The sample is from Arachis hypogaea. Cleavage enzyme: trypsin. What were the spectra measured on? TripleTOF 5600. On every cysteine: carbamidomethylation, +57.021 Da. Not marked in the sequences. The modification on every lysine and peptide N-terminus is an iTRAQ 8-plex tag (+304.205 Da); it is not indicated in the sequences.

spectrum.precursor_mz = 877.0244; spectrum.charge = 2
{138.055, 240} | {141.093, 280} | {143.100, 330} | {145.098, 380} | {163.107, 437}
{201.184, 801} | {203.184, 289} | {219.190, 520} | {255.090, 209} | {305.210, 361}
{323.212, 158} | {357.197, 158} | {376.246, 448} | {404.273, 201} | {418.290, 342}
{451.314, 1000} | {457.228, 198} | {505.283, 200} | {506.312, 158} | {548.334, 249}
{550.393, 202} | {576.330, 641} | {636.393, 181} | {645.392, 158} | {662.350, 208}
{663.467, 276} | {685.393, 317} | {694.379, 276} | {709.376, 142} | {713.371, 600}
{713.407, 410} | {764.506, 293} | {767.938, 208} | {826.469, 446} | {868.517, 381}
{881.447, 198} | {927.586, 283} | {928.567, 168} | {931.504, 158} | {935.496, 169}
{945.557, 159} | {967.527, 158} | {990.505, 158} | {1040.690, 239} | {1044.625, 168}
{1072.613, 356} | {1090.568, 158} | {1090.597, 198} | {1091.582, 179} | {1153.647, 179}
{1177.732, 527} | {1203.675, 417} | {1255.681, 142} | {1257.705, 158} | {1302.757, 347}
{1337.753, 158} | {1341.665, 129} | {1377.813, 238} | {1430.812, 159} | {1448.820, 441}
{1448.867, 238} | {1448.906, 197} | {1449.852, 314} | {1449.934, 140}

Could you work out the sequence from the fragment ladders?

Charge 2+ and m/z 877.0244 put the neutral mass of the precursor at 1752.034 Da.

Series: y; read from: C-terminus; start: water plus a proton (19.018):
y1 451.314: +432.296 = K(+304.21)
y2 550.393: +99.079 = V
y3 663.467: +113.074 = L/I
y4 764.506: +101.039 = T
y5 927.586: +163.080 = Y
y7 1177.732: +250.146 = a gap consistent with H + L/I
y9 1377.813: +200.081 = a gap consistent with A + E
From the last y ion up to MH+: 375.23 = A with the terminal +304.21

Series: b; read from: N-terminus; start: a proton (1.007):
b1 376.246: +375.239 = A with the terminal +304.21
b2 505.283: +129.037 = E
b3 576.330: +71.047 = A
b5 826.469: +250.139 = a gap consistent with H + L/I
b7 1090.597: +264.128 = a gap consistent with T + Y
b8 1203.675: +113.078 = L/I
b9 1302.757: +99.082 = V
Taking water and the last b ion from MH+ leaves 432.27 = K(+304.21)

So far the sequence reads AEA[gap 250.139]YTLVK, with masses in place of the unread parts. L = Leu or Ile.

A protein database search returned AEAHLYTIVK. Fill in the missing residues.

HL accounts for the 250.139 gap (calc. 250.143).
Whole peptide: calculated 1752.040 Da, measured 1752.034.

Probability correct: 99%
Assignments: {"b1": 376.246, "y1": 451.314, "b2": 505.283, "a3": 548.334, "y2": 550.393, "b3": 576.330, "y3": 663.467, "y4": 764.506, "b5": 826.469, "p-NH3^2+": 868.517, "y5": 927.586, "b7": 1090.597, "y7": 1177.732, "b8": 1203.675, "b9": 1302.757, "y9": 1377.813}